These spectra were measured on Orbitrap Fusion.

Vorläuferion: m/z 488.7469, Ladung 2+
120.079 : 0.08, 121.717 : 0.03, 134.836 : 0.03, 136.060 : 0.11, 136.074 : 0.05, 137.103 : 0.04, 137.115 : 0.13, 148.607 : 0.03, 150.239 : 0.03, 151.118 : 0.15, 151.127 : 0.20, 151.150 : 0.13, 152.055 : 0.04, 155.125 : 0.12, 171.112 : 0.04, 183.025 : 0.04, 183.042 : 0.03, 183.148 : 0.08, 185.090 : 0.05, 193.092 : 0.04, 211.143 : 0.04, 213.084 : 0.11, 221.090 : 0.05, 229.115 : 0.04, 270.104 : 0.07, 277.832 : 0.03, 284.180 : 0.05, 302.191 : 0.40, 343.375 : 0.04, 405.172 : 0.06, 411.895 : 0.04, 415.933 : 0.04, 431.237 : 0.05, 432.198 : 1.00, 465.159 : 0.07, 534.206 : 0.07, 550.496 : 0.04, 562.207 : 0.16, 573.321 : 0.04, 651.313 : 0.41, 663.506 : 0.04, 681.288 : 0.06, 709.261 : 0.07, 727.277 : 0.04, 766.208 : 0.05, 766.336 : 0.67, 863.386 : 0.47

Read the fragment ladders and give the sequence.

Neutral precursor mass: 975.479 Da, from m/z 488.7469 at charge 2+.

y series, read from the C-terminus, starting from water plus a proton (19.018):
y1 155.125: +136.107 = K(+8.01)
y2 302.191: +147.066 = F
y3 431.237: +129.046 = E
y5 651.313: +220.076 = a gap that may be G + Y (this step gives no order)
y6 766.336: +115.023 = D
y7 863.386: +97.050 = P
Between the last y ion and the whole peptide (MH+): 113.10 = L/I

What the steps support is LPD[gap 220.076]EFK(+8); they leave the rest open. Read L as L or I.

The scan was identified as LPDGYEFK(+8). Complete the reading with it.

220.076 Da is GY, whose residues add up to 220.085.
The whole peptide comes to 975.479 Da, against 975.479 measured.

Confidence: 99%
Identified fragments: 432.20 is y7^2+, 766.34 is y6, 863.39 is y7, 651.31 is y5, 302.19 is y2, 562.21 is internal-PDGYE, 137.12 is y1-H2O, 155.13 is y1, 213.08 is internal-PD, 183.15 is a2, 120.08 is immonium F, 465.16 is internal-DGYE, 270.10 is internal-PDG, 136.07 is immonium Y, 185.09 is internal-PD-CO, 431.24 is y3, 221.09 is internal-GY, 284.18 is y2-H2O, 193.09 is internal-GY-CO, 211.14 is b2